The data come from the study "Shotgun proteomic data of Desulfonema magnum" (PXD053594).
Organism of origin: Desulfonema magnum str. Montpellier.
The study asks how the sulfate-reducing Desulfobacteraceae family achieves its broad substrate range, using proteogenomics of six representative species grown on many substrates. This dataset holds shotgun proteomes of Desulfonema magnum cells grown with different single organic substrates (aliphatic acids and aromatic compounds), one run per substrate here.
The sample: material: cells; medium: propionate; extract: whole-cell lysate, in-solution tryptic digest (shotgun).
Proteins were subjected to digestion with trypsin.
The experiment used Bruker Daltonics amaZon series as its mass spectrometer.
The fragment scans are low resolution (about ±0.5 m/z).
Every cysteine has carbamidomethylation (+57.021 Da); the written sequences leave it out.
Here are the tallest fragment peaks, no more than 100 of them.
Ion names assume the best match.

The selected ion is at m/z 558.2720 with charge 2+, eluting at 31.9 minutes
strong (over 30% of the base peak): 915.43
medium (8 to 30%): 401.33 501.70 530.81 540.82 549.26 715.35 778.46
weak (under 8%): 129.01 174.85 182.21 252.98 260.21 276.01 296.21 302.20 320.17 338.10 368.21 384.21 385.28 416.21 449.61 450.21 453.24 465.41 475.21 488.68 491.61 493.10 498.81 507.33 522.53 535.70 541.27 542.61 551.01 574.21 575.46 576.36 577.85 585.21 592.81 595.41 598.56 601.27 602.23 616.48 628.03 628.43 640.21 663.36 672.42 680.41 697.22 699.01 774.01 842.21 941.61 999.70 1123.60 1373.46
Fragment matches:
ion	m/z
y3 +PER	401.33
y5 +YV	663.36
y6 +D	778.46
y7 +H	915.43
y8^2+ +S	501.70
b3 +ISH	338.10
b4 +D	453.24
b5 +Y	616.48
b6 +V	715.35
y3-17	384.21
b3-18	320.17
b6-18	697.22
p-18^2+	549.26
Interpretation: ISHDYVPER
Confidence: very high, 99%
Mods: none; Theoretical neutral mass: 1114.5407 Da; Bonds covered: 6 of 8; Species: Desulfonema magnum; Observed mass: 1114.529 Da; Order not shown by the fragments: P7-R9